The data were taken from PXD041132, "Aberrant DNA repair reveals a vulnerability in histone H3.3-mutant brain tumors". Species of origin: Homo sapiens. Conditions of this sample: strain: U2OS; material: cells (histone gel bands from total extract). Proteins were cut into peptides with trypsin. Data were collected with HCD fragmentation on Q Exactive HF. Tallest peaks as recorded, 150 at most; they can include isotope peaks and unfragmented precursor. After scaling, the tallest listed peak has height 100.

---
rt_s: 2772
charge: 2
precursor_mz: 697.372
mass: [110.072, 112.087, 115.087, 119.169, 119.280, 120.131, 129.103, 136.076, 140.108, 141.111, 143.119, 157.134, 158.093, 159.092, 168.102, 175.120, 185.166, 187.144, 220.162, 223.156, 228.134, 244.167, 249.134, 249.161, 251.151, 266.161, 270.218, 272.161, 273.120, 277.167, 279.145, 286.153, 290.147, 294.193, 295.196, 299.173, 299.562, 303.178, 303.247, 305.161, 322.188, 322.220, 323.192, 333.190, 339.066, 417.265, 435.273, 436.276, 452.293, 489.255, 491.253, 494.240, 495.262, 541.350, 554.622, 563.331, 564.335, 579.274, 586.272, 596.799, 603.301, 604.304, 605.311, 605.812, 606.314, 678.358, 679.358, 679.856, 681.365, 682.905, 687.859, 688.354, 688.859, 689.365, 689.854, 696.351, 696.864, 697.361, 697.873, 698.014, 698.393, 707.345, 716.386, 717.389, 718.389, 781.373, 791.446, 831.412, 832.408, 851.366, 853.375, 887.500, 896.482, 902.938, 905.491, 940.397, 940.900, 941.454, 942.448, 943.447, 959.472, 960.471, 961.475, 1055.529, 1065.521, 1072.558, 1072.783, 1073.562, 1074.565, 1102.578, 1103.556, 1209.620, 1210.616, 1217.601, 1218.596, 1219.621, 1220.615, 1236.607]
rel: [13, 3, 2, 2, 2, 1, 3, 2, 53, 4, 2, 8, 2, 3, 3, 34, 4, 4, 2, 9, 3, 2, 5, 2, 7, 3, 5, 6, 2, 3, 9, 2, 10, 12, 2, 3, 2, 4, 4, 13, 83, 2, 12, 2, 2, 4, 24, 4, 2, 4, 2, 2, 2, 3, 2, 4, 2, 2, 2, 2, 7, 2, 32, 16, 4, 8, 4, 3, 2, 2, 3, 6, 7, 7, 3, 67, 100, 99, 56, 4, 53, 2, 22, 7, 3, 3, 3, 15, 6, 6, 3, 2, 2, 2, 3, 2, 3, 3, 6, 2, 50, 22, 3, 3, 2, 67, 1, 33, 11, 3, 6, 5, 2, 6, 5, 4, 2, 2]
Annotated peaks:
- 175.120: y1
- 303.178: y2
- 489.255: y3
- 603.301: y4
- 716.386: y5
- 831.412: y6
- 959.472: y7
- 1072.558: y8
- 1209.620: y9
- 605.311: y9^2
- 322.188: b2
- 435.273: b3
- 563.331: b4
- 678.358: b5
- 791.446: b6
- 905.491: b7
- 1219.621: b9
- 158.093: y1-NH3
- 286.153: y2-NH3
- 586.272: y4-NH3
- 941.454: y7-H2O
- 942.448: y7-NH3
- 1055.529: y8-NH3
- 596.799: y9-NH3^2
- 305.161: b2-NH3
- 417.265: b3-H2O
- 157.134: a1
- 294.193: a2
- 688.859: p-NH3^2
- 223.156: internal HI-CO
- 228.134: internal LN
- 251.151: internal HI
- 494.240: internal HIQD
- 110.072: imm(H)
- 112.087: imm(R-NH3)
- 159.092: imm(W)
- 295.196: a2 iso1
- 323.192: b2 iso1
- 436.276: b3 iso1
- 564.335: b4 iso1
- 604.304: y4 iso1
- 605.812: y9^2 iso1
- 606.314: y9^2 iso2
- 679.358: b5 iso1
- 689.365: p-NH3^2 iso1
- 717.389: y5 iso1
- 718.389: y5 iso2
- 832.408: y6 iso1
- 943.447: y7-NH3 iso1
- 960.471: y7 iso1
- 961.475: y7 iso2
- 1073.562: y8 iso1
- 1074.565: y8 iso2
- 1210.616: y9 iso1
- 1220.615: b9 iso1
Leading candidate: K[+56.0262]HIQDLNWQR, 85%
Formula: C62H96N20O17 | Explained intensity: 50% | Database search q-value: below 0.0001 | Protein: Pre-mRNA-splicing factor SPF27 (BCAS2, O75934)